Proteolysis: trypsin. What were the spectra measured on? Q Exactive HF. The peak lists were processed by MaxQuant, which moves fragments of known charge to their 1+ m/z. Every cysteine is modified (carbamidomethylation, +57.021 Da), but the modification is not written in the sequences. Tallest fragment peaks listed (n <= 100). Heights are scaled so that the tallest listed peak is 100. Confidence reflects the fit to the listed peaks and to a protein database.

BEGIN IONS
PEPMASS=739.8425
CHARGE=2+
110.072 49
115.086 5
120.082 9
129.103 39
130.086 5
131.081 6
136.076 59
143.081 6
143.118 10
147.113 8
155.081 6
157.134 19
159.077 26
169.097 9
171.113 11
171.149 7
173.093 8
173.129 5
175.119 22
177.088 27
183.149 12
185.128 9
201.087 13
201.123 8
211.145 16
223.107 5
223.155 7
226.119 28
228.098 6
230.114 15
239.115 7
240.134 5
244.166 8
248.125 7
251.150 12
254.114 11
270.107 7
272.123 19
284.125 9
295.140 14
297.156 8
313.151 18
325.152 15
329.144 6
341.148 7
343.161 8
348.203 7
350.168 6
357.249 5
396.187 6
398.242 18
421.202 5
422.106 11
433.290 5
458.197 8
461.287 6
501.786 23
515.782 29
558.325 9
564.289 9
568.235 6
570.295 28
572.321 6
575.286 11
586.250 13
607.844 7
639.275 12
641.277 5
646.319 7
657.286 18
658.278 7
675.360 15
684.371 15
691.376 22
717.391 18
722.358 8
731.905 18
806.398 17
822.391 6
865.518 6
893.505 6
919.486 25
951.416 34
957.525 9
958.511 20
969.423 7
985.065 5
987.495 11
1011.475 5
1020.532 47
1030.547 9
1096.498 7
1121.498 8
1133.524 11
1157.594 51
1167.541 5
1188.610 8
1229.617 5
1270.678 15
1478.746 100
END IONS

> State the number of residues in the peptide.
Residue count: 16.

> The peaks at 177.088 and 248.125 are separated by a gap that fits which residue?
Peak-to-peak difference 71.037; matches alanine (A), residue mass 71.037.

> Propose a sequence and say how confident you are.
{"EAAAADGAPQSYVASA": "99%"}

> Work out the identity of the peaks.
- 177.088: y2
- 248.125: y3
- 822.391: y8
- 201.087: b2
- 272.123: b3
- 343.161: b4
- 586.250: b7
- 657.286: b8
- 969.423: b11
- 159.077: y2-H2O
- 230.114: y3-H2O
- 254.114: b3-H2O
- 325.152: b4-H2O
- 396.187: b5-H2O
- 568.235: b7-H2O
- 639.275: b8-H2O
- 951.416: b11-H2O
- 173.093: a2
- 226.119: int(GAP)
- 295.140: int(PQS-H2O)
- 297.156: int(APQ)
- 313.151: int(PQS)
- 329.144: int(AAAD)
- 341.148: int(DGAP)
- 575.286: int(PQSYV)
- 646.319: int(PQSYVA)
- 136.076: Y immonium

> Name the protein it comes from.
Acetyltransferase (SRIMR7_33955, A0ABY3ZAI7), residues 157 to 172.